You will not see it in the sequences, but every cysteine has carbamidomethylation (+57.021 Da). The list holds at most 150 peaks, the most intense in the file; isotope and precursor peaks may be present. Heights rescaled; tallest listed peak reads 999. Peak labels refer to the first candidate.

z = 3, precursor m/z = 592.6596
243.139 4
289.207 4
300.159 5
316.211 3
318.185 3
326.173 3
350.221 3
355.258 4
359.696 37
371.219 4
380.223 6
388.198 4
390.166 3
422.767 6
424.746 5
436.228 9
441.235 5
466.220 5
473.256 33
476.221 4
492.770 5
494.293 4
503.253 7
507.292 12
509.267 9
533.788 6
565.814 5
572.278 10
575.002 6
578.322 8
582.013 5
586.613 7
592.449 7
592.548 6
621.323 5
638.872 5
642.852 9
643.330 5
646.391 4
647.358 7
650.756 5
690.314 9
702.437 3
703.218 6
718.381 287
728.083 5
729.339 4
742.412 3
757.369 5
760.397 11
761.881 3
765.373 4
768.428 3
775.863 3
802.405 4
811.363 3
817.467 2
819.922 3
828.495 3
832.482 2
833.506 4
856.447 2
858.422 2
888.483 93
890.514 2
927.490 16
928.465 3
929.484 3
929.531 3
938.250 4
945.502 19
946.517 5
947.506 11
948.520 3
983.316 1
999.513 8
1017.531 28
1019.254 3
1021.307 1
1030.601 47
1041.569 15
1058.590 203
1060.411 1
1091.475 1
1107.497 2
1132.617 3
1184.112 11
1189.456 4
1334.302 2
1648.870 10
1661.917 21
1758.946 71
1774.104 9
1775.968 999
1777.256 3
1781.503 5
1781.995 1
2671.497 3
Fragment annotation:
- 621.323: y4
- 718.381: y5 +P
- 359.696: y5²⁺
- 1017.531: y8 +EGL
- 509.267: y8²⁺
- 565.814: y9²⁺ +L
- 760.397: y12²⁺ +PEY
- 380.223: b6²⁺
- 888.483: b7 +E
- 945.502: b8 +G
- 473.256: b8²⁺
- 1058.590: b9 +L
- 578.322: b10²⁺ +P
- 642.852: b11²⁺ +E
- 999.513: y8-H2O
- 742.412: b6-NH3
- 371.219: b6-H2O²⁺
- 436.228: b7-NH3²⁺
- 927.490: b8-H2O
- 1041.569: b9-NH3
- 1030.601: a9
- 1775.968: parent
- 390.166: internal-PEY
- 441.235: internal-PEK[hydroxyisobutyryl]
- 503.253: internal-PEYL
- 572.278: internal-PEK[hydroxyisobutyryl]M
Proposed peptide: KKPEYLEGLPEK[hydroxyisobutyryl]MK
How sure: 40%
Other possibilities: none of these, probability 60%

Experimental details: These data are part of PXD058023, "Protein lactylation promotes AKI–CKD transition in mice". The material is from Mus musculus. Protease used: trypsin. Recorded on timsTOF Pro. Where isotope peaks gave a fragment's charge, it was converted to its singly charged m/z.